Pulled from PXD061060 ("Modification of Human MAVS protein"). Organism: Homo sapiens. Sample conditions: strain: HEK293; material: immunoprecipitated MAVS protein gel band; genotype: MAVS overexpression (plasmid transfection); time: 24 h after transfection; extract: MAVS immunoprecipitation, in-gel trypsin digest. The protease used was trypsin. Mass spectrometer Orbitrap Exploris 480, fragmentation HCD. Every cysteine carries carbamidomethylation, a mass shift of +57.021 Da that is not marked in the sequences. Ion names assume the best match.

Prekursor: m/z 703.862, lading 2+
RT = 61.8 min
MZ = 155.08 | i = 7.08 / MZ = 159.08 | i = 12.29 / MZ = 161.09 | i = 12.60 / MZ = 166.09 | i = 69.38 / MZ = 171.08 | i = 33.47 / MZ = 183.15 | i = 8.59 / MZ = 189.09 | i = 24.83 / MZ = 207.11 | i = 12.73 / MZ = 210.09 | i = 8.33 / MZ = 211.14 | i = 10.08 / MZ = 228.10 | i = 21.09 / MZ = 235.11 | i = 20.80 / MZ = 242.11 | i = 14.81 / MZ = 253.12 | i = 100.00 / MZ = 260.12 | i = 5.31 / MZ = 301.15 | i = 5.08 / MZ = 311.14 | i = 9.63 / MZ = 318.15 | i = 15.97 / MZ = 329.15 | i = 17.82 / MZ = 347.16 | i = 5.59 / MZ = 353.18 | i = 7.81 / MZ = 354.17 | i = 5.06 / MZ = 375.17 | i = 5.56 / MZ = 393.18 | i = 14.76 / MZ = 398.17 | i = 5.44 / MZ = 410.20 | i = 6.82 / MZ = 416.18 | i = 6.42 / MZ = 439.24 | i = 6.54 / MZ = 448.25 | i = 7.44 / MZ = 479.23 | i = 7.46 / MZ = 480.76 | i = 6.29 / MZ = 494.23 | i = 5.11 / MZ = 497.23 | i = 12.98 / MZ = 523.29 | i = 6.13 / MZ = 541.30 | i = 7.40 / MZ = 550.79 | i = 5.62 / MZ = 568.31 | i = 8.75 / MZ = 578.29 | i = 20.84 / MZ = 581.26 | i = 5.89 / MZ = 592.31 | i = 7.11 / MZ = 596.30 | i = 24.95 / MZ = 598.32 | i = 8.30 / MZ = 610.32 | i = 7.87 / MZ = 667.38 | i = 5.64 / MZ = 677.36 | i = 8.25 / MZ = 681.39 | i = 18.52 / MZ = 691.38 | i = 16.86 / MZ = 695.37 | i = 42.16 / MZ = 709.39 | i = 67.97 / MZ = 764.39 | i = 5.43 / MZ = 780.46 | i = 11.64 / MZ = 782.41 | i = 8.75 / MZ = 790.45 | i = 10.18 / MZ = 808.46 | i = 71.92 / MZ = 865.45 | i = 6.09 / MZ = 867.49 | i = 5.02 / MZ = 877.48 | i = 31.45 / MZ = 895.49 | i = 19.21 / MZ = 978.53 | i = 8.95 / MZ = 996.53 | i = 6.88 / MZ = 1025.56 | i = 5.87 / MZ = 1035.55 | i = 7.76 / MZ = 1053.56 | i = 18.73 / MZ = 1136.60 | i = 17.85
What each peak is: y2 at 253.12, b9 at 808.46, y1 at 166.09, b8 at 709.39, int ST-H2O at 171.08, b10-H2O at 877.48, int ST at 189.09, y2-H2O at 235.11, b10 at 895.49, b12 at 1053.56, a8 at 681.39, b13-H2O at 1136.60, b8-H2O at 691.38, int TGT-H2O at 242.11, y4-H2O at 393.18, int PGPTGS at 497.23, int ST-CO at 161.09, int TG at 159.08, a9 at 780.46, b9-H2O at 790.45, b2 at 211.14, b11-H2O at 978.53, a2 at 183.15, b7 at 610.32, int PGPT at 353.18, b12-H2O at 1035.55, b5-H2O at 448.25, int PTGSVV at 541.30, b7-H2O at 592.31, int PG at 155.08, b11 at 996.53, int PGPTG at 410.20, b6 at 523.29, y6-H2O at 581.26, a12 at 1025.56, int STGT at 347.16, int TGT at 260.12, y5-H2O at 494.23, y3 at 354.17, a10 at 867.49
Plausible peptides:
1) LPGPTGSVVSTGTSF (98%)
Mods: none | Matched intensity: 73% | Backbone bonds with an ion: 10 of 14 | Species: Homo sapiens | Precursor neutral mass: 1405.709 Da | Peptide ends: one end was not made by the enzyme | Order taken from the database: L1-P2, G3-G6